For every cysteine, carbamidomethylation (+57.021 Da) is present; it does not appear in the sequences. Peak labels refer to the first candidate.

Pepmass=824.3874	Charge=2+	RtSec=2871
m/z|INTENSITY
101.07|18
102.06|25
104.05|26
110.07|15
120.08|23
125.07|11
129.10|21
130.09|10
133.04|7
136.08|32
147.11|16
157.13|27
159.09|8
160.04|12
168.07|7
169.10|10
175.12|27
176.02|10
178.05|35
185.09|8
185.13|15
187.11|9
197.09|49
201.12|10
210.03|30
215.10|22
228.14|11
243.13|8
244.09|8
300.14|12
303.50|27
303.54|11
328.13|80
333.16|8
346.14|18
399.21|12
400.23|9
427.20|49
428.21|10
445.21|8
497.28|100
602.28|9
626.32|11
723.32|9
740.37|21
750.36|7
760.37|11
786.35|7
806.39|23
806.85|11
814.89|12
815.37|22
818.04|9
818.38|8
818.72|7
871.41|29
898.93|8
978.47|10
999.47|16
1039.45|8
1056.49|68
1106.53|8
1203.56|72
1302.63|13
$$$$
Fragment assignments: y_1 +R 175.12, y_4 +PGA 400.23, y_5 +P 497.28, y_6 +E 626.32, y_7 +N 740.37, y_8 +M 871.41, y_9 +Q 999.47, y_10 +G 1056.49, y_11 +F 1203.56, y_11++ 602.28, y_12 +V 1302.63, b_2 +(+42.01)-TA 215.10, b_3 +M 346.14, b_4 +V 445.21, y_10-NH3 1039.45, b_2-H2O 197.09, b_3-H2O 328.13, b_4-H2O 427.20, a_2 187.11, precursor-H2O++ 815.37, internal NE 244.09, immonium Q 101.07, immonium E 102.06, immonium M 104.05, immonium F 120.08
Candidate: (+42.01)-TAMVFGQMNEPPGAR
Probability correct: 0.70
Runners-up: another sequence or form (prob. 0.30)
Measured neutral mass: 1646.760 Da

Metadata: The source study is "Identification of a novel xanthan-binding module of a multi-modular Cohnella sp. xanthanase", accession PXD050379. The sample analysed here came from Cohnella sp. A xanthan-degrading Cohnella sp. isolate from spoiled food thickener was grown on LB, glucose mineral medium or xanthan mineral medium. Culture supernatant secretomes (three biological replicates per medium) were compared by label-free proteomics to find xanthan-induced enzymes, leading to the xanthanase CspXan9 and its novel CBM66 xanthan-binding module. Experimental condition: strain: 56 VKM B-36720; genome: JAZDQE000000000; material: culture supernatant (secretome); extract: in-gel tryptic digest. Protease for the digest: trypsin. Measured on Q Exactive HF (HCD).